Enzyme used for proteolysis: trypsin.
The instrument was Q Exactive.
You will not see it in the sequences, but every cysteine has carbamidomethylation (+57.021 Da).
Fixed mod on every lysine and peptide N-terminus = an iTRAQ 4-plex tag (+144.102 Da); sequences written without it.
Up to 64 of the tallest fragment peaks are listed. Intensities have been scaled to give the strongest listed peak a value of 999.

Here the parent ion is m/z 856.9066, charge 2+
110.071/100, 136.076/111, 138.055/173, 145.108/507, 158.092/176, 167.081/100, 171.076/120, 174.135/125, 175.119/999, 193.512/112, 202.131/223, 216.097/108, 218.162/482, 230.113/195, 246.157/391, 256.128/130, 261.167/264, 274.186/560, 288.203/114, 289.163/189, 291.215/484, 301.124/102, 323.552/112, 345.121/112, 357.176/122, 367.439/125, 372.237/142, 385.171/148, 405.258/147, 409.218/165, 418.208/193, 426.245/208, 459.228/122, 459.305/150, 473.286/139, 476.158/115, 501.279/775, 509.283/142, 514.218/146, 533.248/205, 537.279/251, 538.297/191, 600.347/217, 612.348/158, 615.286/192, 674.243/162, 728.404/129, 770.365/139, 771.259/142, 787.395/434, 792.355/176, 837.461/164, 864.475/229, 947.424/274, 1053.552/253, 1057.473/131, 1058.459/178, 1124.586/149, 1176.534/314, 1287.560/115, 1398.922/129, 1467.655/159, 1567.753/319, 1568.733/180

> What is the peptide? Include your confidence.
TYQTQCPSAEEVR (secure)

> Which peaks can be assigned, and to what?
imm Y = 136.076 | intact tag = 145.108 | y1-17 = 158.092 | y1 = 175.119 | a1 = 218.162 | b1 = 246.157 | internal-PSA = 256.128 | y2 = 274.186 | internal-CPS = 345.121 | internal-PSAE = 385.171 | b2 = 409.218 | a3 = 509.283 | internal-PSAEE = 514.218 | b3 = 537.279 | y7-17 = 770.365 | y7 = 787.395 | y8 = 947.424 | y9-18 = 1057.473 | y9-17 = 1058.459 | y10 = 1176.534 | y11-17 = 1287.560 | y12 = 1467.655